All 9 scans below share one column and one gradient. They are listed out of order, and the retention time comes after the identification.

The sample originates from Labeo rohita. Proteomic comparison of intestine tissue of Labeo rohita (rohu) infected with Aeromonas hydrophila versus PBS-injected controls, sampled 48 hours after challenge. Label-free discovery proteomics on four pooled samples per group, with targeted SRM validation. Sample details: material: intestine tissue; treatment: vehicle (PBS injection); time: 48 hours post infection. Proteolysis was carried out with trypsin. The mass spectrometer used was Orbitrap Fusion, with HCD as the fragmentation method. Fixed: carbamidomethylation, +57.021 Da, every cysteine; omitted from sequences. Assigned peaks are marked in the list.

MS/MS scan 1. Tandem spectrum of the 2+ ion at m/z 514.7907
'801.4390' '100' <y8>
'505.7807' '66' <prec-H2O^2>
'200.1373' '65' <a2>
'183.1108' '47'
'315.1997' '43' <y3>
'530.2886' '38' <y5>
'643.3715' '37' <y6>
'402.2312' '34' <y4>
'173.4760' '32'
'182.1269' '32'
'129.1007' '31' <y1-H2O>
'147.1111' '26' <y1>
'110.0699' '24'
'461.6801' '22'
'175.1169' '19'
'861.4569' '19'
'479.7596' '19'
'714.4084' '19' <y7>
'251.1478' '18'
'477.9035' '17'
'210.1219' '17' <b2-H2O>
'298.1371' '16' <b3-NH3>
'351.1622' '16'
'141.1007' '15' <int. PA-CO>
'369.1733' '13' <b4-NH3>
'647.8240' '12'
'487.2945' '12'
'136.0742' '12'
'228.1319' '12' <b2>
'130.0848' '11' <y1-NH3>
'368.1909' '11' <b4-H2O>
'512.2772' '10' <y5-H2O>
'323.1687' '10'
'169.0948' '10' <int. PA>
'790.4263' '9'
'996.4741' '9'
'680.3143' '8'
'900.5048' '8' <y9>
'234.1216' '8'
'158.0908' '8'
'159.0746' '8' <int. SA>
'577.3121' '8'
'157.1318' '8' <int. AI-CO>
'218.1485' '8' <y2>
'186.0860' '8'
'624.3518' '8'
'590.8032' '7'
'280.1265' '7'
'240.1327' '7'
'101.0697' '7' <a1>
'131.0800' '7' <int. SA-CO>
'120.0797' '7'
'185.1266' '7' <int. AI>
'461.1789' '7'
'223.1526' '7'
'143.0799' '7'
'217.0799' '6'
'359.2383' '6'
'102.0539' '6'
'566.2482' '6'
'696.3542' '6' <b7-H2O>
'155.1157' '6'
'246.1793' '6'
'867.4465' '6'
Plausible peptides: {"QVSAIQSPAK": 0.99}
RT (min): 29.3

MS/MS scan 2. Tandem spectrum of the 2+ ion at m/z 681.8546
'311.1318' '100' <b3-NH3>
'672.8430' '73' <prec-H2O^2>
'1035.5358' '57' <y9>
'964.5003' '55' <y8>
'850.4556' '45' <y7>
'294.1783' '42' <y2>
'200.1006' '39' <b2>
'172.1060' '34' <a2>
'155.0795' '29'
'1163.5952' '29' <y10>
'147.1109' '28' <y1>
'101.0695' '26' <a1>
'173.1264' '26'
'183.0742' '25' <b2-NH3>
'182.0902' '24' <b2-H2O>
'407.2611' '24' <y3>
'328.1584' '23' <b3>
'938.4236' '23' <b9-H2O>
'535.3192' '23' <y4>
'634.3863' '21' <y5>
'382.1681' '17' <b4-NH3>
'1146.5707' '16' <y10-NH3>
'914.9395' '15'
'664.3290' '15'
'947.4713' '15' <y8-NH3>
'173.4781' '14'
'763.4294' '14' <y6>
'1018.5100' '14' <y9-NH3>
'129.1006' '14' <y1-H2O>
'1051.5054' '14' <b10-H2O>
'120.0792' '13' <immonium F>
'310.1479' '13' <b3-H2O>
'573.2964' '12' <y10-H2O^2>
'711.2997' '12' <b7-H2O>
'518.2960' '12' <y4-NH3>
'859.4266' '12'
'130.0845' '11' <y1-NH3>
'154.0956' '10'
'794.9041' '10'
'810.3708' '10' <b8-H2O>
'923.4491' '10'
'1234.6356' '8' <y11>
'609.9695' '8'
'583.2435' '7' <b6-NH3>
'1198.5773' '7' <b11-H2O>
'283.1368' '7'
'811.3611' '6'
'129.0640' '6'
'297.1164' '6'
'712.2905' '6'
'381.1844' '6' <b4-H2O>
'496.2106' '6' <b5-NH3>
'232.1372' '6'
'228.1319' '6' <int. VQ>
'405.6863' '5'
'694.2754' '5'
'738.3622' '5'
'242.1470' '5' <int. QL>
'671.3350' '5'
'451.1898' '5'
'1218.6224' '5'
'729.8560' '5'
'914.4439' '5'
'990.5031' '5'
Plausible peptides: {"QAQANSEVQLFK": 0.99}
RT (min): 51.4

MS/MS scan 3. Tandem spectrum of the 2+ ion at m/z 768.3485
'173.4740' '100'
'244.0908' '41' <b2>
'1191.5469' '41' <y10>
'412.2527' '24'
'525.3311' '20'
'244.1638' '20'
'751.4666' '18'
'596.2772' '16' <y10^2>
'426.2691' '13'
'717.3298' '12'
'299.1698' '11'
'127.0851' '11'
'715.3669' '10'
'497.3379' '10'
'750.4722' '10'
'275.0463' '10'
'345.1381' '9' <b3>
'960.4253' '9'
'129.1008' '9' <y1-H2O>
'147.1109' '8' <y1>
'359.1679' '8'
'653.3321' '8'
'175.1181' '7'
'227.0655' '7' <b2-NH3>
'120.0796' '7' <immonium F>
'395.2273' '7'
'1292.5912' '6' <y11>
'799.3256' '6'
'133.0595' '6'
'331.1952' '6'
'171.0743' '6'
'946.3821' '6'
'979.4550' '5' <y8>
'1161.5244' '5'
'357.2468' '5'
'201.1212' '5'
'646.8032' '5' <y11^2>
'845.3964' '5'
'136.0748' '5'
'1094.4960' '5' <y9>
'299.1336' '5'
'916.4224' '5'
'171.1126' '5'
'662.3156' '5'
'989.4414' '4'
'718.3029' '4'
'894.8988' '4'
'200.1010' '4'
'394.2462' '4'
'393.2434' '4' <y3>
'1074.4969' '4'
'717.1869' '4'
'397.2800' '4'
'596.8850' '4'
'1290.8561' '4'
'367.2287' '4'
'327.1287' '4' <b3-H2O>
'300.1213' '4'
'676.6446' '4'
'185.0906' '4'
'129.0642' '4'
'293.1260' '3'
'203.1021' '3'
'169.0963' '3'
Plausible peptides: {"DQTPDENDEVFVK": 0.99}
RT (min): 54.0

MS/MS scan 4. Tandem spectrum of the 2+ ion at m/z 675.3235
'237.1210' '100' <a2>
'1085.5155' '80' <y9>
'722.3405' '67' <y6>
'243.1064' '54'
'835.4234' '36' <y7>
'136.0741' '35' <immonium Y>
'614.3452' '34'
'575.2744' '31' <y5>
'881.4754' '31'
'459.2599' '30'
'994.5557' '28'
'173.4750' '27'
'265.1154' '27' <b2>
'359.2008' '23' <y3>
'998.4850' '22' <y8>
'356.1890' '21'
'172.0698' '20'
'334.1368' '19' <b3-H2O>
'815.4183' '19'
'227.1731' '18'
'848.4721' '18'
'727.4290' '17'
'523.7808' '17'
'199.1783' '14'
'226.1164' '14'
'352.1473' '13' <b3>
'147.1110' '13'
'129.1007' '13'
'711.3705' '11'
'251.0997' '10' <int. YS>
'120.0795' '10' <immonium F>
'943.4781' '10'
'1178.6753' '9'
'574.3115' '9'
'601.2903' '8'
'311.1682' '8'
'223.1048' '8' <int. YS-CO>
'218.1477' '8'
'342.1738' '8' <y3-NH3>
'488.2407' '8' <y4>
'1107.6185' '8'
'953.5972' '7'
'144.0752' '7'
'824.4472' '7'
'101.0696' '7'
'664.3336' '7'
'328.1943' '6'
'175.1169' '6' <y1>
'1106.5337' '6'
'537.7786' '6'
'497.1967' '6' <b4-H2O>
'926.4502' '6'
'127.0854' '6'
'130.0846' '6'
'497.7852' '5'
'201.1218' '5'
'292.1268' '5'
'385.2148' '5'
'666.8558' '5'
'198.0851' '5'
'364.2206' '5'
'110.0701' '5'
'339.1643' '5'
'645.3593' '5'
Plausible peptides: {"TYSYLFSEPSR": 0.99}
RT (min): 64.1

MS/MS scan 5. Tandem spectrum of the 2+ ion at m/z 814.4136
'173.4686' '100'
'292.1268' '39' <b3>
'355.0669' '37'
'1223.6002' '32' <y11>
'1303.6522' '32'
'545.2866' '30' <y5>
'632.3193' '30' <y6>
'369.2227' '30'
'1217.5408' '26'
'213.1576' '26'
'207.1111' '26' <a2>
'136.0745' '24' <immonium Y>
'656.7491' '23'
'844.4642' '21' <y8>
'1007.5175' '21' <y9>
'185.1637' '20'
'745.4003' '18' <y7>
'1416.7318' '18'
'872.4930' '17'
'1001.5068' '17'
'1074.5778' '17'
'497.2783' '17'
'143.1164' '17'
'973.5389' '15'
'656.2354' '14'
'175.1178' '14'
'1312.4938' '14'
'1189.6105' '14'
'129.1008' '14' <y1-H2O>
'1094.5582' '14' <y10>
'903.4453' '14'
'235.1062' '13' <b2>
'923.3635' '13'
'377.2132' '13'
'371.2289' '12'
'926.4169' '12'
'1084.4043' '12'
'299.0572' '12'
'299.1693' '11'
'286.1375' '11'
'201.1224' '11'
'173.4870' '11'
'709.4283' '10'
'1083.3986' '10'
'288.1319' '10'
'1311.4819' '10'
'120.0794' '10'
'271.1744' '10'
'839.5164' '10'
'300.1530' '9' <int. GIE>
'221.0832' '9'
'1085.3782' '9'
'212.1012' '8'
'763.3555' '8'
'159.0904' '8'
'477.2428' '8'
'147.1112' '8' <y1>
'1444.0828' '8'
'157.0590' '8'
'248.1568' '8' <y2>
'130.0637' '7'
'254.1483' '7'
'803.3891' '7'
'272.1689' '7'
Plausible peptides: {"AYGIESYVLSPAETK": 0.99}
Probably co-isolated: LVINDTTYLVQPPR [z=2] - y1 175.1178, b2 213.1576, y2 272.1689, y3 369.2227, y4 497.2783, y6 709.4283, y7 872.4930, y8 973.5389, y9 1074.5778, y10 1189.6105, y11 1303.6522, y12 1416.7318
RT (min): 72.9

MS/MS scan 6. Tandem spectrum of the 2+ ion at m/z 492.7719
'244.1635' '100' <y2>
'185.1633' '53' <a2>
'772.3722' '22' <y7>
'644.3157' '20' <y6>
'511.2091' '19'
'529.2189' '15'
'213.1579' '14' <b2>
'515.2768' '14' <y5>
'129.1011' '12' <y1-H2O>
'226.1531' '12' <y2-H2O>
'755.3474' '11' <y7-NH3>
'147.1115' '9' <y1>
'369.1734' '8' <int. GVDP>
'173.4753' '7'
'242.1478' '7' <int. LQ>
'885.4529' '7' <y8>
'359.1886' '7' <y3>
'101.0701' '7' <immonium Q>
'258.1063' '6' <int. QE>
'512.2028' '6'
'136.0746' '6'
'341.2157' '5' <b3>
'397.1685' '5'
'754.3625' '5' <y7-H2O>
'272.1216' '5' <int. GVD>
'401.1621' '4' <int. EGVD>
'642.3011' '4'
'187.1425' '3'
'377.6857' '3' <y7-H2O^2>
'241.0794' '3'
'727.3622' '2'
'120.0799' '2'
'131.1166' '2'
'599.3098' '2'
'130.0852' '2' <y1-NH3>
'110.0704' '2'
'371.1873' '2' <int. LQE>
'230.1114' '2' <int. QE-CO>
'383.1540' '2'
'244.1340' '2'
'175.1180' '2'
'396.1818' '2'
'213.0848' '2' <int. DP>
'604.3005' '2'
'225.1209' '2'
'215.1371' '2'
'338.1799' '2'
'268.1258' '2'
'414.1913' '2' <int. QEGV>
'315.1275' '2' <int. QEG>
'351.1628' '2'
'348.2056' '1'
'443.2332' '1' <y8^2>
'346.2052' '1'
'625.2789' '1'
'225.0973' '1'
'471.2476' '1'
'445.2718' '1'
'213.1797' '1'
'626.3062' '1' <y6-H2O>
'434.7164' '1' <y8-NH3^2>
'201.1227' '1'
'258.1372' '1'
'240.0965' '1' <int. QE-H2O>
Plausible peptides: {"VLQEGVDPK": 0.99}
RT (min): 31.5

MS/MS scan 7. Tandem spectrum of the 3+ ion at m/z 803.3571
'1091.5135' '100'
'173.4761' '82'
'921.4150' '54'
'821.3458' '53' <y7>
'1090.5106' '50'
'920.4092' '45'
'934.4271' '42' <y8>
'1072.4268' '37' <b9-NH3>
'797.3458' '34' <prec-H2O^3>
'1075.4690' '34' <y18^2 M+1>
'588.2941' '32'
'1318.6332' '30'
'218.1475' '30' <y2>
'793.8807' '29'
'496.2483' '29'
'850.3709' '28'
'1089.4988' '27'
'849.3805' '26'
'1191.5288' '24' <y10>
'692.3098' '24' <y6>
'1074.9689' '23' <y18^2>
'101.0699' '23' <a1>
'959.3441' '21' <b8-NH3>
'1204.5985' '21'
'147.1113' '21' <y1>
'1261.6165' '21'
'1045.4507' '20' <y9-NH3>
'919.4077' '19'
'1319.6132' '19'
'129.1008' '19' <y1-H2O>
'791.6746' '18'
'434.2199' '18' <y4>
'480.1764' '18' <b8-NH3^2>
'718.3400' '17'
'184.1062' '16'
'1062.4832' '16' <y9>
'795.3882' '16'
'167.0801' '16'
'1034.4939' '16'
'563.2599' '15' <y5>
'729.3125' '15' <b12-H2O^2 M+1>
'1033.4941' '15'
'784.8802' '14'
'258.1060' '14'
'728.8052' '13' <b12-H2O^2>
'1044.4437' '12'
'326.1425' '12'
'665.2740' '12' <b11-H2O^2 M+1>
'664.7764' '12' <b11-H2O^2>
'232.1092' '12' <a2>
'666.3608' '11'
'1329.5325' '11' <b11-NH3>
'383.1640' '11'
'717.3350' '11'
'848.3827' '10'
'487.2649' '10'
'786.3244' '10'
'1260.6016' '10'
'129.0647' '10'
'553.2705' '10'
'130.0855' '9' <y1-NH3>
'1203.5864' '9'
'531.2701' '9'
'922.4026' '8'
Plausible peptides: {"QMEDDRNSLQEQLEEESEAK": 0.99}
RT (min): 58.1

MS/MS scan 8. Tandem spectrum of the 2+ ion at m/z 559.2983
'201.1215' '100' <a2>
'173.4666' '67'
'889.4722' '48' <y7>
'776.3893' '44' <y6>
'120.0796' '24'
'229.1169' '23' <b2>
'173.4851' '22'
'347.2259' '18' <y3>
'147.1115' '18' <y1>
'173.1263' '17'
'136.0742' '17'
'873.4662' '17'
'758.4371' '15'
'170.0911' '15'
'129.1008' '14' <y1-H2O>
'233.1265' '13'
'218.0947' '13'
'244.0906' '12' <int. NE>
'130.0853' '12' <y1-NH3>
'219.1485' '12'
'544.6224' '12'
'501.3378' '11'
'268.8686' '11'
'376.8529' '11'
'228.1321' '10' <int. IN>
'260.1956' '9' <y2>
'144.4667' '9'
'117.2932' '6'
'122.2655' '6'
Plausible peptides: {"DLINEWSLK": 0.90, "IDINTWVEK": 0.05}
RT (min): 80.3

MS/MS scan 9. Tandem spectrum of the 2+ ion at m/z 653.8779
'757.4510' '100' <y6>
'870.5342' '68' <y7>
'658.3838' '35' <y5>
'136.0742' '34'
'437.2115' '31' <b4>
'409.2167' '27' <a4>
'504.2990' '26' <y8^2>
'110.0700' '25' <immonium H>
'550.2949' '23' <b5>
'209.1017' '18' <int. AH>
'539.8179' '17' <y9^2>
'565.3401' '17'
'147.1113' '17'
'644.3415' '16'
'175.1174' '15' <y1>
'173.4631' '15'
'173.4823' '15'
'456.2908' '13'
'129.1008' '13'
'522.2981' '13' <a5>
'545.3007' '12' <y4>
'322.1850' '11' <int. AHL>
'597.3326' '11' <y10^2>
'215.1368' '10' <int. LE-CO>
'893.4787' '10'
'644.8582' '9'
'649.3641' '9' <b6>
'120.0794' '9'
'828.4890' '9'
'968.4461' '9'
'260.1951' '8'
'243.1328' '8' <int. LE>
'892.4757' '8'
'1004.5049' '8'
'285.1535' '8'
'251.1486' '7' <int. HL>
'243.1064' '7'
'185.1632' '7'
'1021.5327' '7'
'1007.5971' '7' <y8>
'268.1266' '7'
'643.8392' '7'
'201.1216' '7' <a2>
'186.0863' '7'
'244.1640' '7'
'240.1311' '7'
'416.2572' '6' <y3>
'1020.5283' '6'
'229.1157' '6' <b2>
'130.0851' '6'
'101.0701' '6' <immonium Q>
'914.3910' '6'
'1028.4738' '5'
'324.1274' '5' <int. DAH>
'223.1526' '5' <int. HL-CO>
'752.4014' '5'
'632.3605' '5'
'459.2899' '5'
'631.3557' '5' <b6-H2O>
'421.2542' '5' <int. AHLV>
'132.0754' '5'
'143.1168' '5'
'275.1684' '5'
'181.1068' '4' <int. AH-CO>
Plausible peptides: {"IDAHLVLEQLR": 0.99}
RT (min): 69.1